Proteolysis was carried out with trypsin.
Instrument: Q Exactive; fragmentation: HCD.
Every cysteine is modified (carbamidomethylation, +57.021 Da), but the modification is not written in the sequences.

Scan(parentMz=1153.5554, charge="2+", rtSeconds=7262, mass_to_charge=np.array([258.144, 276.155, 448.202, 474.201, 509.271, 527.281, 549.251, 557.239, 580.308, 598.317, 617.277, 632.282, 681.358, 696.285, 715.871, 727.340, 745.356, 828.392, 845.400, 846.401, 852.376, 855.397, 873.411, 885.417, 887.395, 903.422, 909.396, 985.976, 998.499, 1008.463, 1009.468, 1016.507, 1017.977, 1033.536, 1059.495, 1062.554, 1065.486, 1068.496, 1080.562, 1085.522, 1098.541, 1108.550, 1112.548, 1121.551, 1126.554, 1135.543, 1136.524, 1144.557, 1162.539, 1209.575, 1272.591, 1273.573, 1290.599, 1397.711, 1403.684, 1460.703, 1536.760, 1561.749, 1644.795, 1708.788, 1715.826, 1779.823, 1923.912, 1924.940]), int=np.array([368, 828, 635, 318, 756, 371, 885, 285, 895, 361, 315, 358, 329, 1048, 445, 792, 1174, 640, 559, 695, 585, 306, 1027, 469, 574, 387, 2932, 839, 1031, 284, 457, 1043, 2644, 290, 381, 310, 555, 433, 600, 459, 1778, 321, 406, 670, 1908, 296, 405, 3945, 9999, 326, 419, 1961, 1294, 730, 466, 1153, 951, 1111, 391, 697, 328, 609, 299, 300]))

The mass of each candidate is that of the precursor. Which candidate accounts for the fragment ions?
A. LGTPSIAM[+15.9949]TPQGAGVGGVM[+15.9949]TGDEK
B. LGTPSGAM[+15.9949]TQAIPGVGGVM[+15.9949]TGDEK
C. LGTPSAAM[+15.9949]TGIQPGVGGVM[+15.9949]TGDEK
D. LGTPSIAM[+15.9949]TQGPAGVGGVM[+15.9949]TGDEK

Option C.

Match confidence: very strong
Peak labels: 1162.539 [y12]; 1144.557 [b12]; 909.396 [y9]; 1017.977 [y21^2]; 1273.573 [y13-NH3]; 1126.554 [b12-H2O]; 1098.541 [y12-CH4SO]; 1290.599 [y13]; 745.356 [b8]; 1460.703 [y15]; 1561.749 [y16]; 696.285 [y6]; 1016.507 [b11]; 998.499 [b11-H2O]; 580.308 [b7-H2O]; 549.251 [y5]; 985.976 [y21-CH4SO^2]; 276.155 [y2]; 727.340 [b8-H2O]; 509.271 [b6-H2O]; 1397.711 [b15]; 1708.788 [y17]; 846.401 [b9]; 1121.551 [parent-CH4SO^2]; 828.392 [b9-H2O]; 448.202 [y4]; 1779.823 [y18]; 1080.562 [b12-CH4SO]; 852.376 [y8]; 845.400 [y9-CH4SO]; 1065.486 [y11]; 885.417 [b10-H2O]; 1403.684 [y14]; 1009.468 [y21-NH3^2]; 1068.496 [y22^2]; 1272.591 [y13-H2O]; 1644.795 [y17-CH4SO]; 903.422 [b10]; 1059.495 [y22-H2O^2]; 527.281 [b6]; 258.144 [y2-H2O]; 598.317 [b7]; 681.358 [b8-CH4SO]; 1715.826 [y18-CH4SO]; 474.201 [internal PSAAM[+15.9949]]; 1008.463 [y10]